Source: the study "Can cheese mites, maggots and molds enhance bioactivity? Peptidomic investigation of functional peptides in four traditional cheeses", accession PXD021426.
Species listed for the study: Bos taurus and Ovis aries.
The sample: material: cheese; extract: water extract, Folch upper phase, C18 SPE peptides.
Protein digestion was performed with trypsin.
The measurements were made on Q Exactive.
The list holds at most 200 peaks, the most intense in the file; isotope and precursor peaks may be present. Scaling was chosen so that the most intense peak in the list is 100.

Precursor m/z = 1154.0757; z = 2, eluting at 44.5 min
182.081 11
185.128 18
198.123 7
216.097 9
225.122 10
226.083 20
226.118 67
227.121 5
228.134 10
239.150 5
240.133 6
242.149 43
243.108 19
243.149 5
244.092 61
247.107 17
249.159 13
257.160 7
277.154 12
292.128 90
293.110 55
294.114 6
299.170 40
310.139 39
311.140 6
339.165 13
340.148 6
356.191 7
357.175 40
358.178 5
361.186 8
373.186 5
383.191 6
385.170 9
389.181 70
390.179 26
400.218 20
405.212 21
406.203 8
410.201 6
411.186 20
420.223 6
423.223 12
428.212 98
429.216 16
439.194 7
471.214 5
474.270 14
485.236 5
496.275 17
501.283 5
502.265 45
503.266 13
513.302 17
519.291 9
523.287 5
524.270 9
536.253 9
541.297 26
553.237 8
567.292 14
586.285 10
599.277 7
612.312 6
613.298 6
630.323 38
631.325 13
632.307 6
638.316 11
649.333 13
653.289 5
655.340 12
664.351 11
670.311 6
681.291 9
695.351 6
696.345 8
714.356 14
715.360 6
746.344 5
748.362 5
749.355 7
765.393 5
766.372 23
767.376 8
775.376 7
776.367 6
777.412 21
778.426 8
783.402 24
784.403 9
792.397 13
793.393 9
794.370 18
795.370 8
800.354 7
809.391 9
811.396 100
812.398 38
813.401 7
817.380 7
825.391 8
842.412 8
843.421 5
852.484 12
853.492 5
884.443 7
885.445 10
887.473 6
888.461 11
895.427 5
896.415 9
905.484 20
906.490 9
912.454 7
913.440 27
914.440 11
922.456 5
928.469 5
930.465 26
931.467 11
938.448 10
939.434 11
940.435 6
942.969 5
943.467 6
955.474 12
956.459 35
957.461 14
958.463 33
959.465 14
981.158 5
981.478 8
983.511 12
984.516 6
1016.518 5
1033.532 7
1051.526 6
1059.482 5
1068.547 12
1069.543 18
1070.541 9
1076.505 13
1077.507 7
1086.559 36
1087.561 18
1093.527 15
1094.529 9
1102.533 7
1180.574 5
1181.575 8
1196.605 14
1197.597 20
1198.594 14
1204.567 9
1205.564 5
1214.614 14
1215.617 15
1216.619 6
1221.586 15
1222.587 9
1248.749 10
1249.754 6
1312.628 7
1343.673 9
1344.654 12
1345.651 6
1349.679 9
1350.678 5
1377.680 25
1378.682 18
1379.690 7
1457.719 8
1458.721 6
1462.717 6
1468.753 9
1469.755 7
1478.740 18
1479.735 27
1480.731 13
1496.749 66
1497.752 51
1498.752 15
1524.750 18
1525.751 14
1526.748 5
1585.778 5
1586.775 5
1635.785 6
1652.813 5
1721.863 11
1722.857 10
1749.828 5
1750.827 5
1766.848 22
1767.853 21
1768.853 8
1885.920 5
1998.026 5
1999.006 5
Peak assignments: 811.396 y(6), 428.212 b(4), 292.128 y(2)-H2O, 389.181 PQY internal, 226.118 PQ internal, 1496.749 b(12), 244.092 NE internal, 293.110 y(2)-NH3, 1497.752 b(12) isotope, 502.265 PQYL internal, 242.149 LQ internal, 357.175 LNE internal, 299.170 b(3), 310.139 y(2), 812.398 y(6) isotope, 630.323 PQYLQ internal, 1086.559 y(8), 958.463 y(7), 913.440 b(8)-NH3, 1479.735 b(12)-NH3, 390.179 NQF internal, 541.297 b(5), 930.465 b(8), 1377.680 y(10), 783.402 b(7), 766.372 b(7)-NH3, 1766.848 y(13), 1767.853 y(13) isotope, 405.212 y(3)-H2O, 411.186 b(4)-NH3, 226.083 NE-H2O internal, 400.218 a(4), 1197.597 y(9)-NH3, 243.108 NQ internal, 185.128 b(2), 1478.740 b(12)-H2O, 1524.750 y(11), 1378.682 y(10) isotope, 794.370 y(6)-NH3, 1087.561 y(8) isotope, 513.302 a(5), 429.216 b(4) isotope, 1093.527 b(9), 1221.586 b(10), 1215.617 y(9) isotope, 1498.752 b(12) 2nd isotope, 567.292 FYQK internal, 1214.614 y(9), 1525.751 y(11) isotope, 1198.594 y(9)-NH3 isotope, 959.465 y(7) isotope, 631.325 PQYLQ internal isotope, 1076.505 b(9)-NH3, 1480.731 b(12)-NH3 isotope, 339.165 LNE-H2O internal, 249.159 YL-CO internal, 503.266 PQYL internal isotope, 277.154 YL internal, 423.223 y(3), 655.340 b(6), 914.440 b(8)-NH3 isotope, 1721.863 b(14), 931.467 b(8) isotope, 182.081 y(1), 638.316 b(6)-NH3, 1722.857 b(14) isotope, 228.134 LN internal, 586.285 y(4), 536.253 FPQY internal, 1094.529 b(9) isotope, 784.403 b(7) isotope, 1204.567 b(10)-NH3, 1468.753 a(12), 1349.679 b(11), 1222.587 b(10) isotope, 216.097 NE-CO internal, 524.270 b(5)-NH3, 795.370 y(6)-NH3 isotope, 553.237 NQFY internal, 1768.853 y(13) 2nd isotope, 767.376 b(7)-NH3 isotope, 356.191 INQ internal, 912.454 b(8)-H2O, 1379.690 y(10) 2nd isotope, 1077.507 b(9)-NH3 isotope, 198.123 PQ-CO internal, 439.194 QFY internal, 813.401 y(6) 2nd isotope, 257.160 QK internal, 1469.755 a(12) isotope, 410.201 b(4)-H2O, 943.467 b(15) 2+ isotope, 294.114 y(2)-NH3 isotope, 1216.619 y(9) 2nd isotope, 1635.785 y(12)-NH3, 420.223 YQK internal, 311.140 FY internal, 485.236 EINQ internal, 373.186 FPQ internal, 1652.813 y(12), 1205.564 b(10)-NH3 isotope, 1350.678 b(11) isotope, 227.121 PQ internal isotope, 765.393 b(7)-H2O, 1749.828 y(13)-NH3, 358.178 LNE internal isotope, 523.287 b(5)-H2O, 501.283 QKFP internal, 1750.827 y(13)-NH3 isotope, 1526.748 y(11) 2nd isotope, 942.969 b(15) 2+
Ranking:
  ALNEINQFYQKFPQYLQY, 99%
Monoisotopic mass: 2306.1372 Da | Mass error: -0.1 ppm | Explained intensity: 74% | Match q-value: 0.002 | Measured neutral mass: 2306.137 Da | Cleavage: one end was not made by the enzyme | Order not fixed by the main ion series: A1-L2, P13-Q14